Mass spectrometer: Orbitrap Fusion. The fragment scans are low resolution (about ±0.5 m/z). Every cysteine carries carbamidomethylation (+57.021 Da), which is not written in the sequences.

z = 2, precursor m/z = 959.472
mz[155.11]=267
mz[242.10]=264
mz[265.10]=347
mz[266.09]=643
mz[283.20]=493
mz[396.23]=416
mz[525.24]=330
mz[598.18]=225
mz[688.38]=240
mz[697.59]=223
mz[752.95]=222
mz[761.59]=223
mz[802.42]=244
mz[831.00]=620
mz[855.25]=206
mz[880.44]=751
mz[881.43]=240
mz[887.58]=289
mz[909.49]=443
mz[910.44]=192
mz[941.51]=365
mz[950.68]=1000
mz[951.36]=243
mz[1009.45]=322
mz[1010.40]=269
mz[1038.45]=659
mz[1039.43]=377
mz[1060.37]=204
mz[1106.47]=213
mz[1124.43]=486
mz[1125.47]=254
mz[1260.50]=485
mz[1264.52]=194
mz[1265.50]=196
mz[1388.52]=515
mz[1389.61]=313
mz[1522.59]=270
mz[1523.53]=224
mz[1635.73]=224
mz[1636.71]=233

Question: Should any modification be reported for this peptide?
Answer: The answer is yes: a heavy SILAC label on K9 and a heavy SILAC label on K18.

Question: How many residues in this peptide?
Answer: 18 residues.

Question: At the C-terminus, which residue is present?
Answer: K, lysine.

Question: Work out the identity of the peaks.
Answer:
155.11  y1 +K[Label:13C(6)15N(2)]
283.20  y2 +Q
396.23  y3 +L
525.24  y4 +E
880.44  y7 +PEE
1009.45  y8 +E
1124.43  y9 +D
1260.50  y10 +K[Label:13C(6)15N(2)]
1388.52  y12 +GA
802.42  y14++ +SQ
831.00  y15++ +G
887.58  y16++ +L
909.49  b10
1038.45  b11 +E
1264.52  b13 +PE
697.59  b14++ +E
1522.59  b15 +E
1635.73  b16 +L
265.10  y2-H2O
266.09  y2-NH3
1106.47  y9-H2O
688.38  b14-H2O++
752.95  b15-H2O++
950.68  precursor-H2O++
951.36  precursor-NH3++
881.43  y7 isotope
910.44  b10 isotope
1039.43  b11 isotope
1125.47  y9 isotope
1389.61  y12 isotope
1523.53  b15 isotope
1636.71  b16 isotope

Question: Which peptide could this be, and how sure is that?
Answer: GSLGSQGAK[Label:13C(6)15N(2)]DEPEEELQK[Label:13C(6)15N(2)] (99%)

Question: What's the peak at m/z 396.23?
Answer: m/z 396.23 is identified as y3, representing the last 3 residues (LQK), charge 1+.

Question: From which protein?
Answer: Treacle protein (TCOF1, Q13428), residues 1406 to 1423.